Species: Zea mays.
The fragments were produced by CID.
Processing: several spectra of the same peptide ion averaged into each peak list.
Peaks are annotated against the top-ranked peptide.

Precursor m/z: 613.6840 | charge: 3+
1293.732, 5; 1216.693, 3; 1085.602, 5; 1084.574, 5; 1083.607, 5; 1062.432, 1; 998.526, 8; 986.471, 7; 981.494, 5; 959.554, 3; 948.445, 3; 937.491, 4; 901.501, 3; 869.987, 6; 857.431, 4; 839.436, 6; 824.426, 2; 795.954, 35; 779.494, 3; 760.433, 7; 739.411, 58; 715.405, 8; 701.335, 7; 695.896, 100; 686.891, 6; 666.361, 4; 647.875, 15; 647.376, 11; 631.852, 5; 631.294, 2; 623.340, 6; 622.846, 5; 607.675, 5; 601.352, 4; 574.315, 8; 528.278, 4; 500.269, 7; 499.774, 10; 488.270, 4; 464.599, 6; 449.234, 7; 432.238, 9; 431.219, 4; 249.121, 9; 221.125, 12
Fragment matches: 432.238 [y4]; 701.335 [y7]; 857.431 [y8]; 1083.607 [y10]; 1293.732 [y12]; 647.376 [y12++]; 695.896 [y13++]; 739.411 [y14++]; 795.954 [y15++]; 249.121 [b2]; 449.234 [b4]; 839.436 [y8-H2O]; 686.891 [y13-H2O++]; 431.219 [b4-H2O]; 528.278 [b5-H2O]; 221.125 [a2]; 607.675 [precursor-H2O+++]; 647.875 [y12++ isotope]
Assignment: TFLSPPILLRPGDVADK, confident
Explained intensity: 69%
Bond coverage: 8 of 16